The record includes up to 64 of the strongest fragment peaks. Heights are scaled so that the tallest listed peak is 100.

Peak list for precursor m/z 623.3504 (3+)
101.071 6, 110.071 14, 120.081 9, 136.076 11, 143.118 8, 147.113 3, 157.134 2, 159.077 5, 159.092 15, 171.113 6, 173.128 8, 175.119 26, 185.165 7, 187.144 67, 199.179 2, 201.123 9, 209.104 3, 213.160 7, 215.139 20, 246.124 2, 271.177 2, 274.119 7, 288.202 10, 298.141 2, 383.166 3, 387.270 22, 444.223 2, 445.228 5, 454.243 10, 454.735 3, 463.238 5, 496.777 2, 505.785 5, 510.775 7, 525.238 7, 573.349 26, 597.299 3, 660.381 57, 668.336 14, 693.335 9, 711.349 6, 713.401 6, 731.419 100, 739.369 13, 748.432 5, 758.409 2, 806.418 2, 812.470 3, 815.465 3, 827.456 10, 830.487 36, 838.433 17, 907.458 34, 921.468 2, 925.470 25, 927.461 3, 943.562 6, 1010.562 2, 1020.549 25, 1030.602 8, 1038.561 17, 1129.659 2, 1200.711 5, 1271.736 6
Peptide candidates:
1. TLSSAHAAVSLVASWVLR (prob. 99%)
Mods: none | Elemental formula: C84H138N24O24 | Error: -1.2 ppm | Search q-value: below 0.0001 | Observed mass: 1867.029 Da | Order taken from the database: T1-L2, S3-H6
Fragment matches:
101.071 6 <n/a>, 110.071 14 <Imm-H>, 120.081 9 <n/a>, 136.076 11 <n/a>, 143.118 8 <internal AV-CO>, 147.113 3 <n/a>, 157.134 2 <n/a>, 159.077 5 <internal SA>, 159.092 15 <Imm-W>, 171.113 6 <internal AV>, 173.128 8 <internal LS-CO>, 175.119 26 <y1>, 185.165 7 <internal LV-CO>, 187.144 67 <a2>, 199.179 2 <n/a>, 201.123 9 <internal LS>, 209.104 3 <internal AH>, 213.160 7 <internal LV>, 215.139 20 <b2>, 246.124 2 <internal SW-CO>, 271.177 2 <y2-NH3>, 274.119 7 <internal SW>, 288.202 10 <y2>, 298.141 2 <n/a>, 383.166 3 <internal SSAH>, 387.270 22 <y3>, 444.223 2 <internal VASW>, 445.228 5 <n/a>, 454.243 10 <n/a>, 454.735 3 <n/a>, 463.238 5 <b10 2+>, 496.777 2 <n/a>, 505.785 5 <n/a>, 510.775 7 <b11-H2O 2+>, 525.238 7 <n/a>, 573.349 26 <y4>, 597.299 3 <b6>, 660.381 57 <y5>, 668.336 14 <b7>, 693.335 9 <n/a>, 711.349 6 <n/a>, 713.401 6 <y6-H2O>, 731.419 100 <y6>, 739.369 13 <b8>, 748.432 5 <n/a>, 758.409 2 <n/a>, 806.418 2 <n/a>, 812.470 3 <y7-H2O>, 815.465 3 <n/a>, 827.456 10 <y16 2+>, 830.487 36 <y7>, 838.433 17 <b9>, 907.458 34 <b10-H2O>, 921.468 2 <n/a>, 925.470 25 <b10>, 927.461 3 <n/a>, 943.562 6 <y8>, 1010.562 2 <a11>, 1020.549 25 <b11-H2O>, 1030.602 8 <y9>, 1038.561 17 <b11>, 1129.659 2 <y10>, 1200.711 5 <y11>, 1271.736 6 <y12>

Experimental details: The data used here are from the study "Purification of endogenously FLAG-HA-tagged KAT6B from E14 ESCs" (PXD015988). organism=Mus musculus. Protein cleavage by trypsin. These are HCD spectra acquired on Orbitrap Fusion Lumos.